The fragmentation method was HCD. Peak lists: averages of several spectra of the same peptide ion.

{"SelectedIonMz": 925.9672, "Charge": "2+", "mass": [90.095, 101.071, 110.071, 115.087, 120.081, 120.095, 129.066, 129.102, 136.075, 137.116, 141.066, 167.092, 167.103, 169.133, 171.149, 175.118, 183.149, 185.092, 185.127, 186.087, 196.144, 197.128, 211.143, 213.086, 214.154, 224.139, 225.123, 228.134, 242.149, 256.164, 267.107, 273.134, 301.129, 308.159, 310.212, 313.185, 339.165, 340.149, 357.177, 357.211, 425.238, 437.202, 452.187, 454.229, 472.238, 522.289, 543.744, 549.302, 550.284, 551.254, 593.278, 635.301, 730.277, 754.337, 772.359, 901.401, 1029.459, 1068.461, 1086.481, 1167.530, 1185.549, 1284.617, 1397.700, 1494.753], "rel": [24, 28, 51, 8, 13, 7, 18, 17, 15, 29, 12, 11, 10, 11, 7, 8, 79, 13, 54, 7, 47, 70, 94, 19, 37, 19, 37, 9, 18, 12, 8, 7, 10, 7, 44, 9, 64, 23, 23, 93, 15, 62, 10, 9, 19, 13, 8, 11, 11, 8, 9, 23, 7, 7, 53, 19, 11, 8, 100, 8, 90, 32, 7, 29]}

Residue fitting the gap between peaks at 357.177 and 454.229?
A difference of 97.052 is observed; it matches proline (P), residue mass 97.053.

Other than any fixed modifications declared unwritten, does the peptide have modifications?
Yep: a heavy SILAC label on R16.

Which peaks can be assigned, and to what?
101.071 a1
110.071 immonium H
136.075 immonium Y
183.149 int(PL-CO)
185.092 int(DP-CO)
185.127 y1
186.087 int(GQ)
211.143 int(PL)
213.086 int(DP)
214.154 a2
224.139 b2-H2O
225.123 b2-NH3
242.149 b2
256.164 y2
267.107 int(EH)
273.134 int(HY-CO)
301.129 int(HY)
310.212 int(PLV)
339.165 b3-H2O
340.149 b3-NH3
357.177 b3
357.211 y3
425.238 int(DPLV)
437.202 b4-NH3
452.187 int(GQEH)
454.229 b4
472.238 y4
543.744 y9++
549.302 b5-H2O
550.284 b5-NH3
593.278 y10++
635.301 y5
772.359 y6
901.401 y7
1029.459 y8
1068.461 y9-H2O
1086.481 y9
1167.530 y10-H2O
1185.549 y10
1284.617 y11
1397.700 y12

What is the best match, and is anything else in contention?
QLDPLVVGQEHYDTAR[Label:13C(6)15N(4)] (confident, 99%)

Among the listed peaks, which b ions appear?
b2, b3 and b4.

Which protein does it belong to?
ATP synthase subunit beta (atpD, P0ABB4), residues 344 to 359.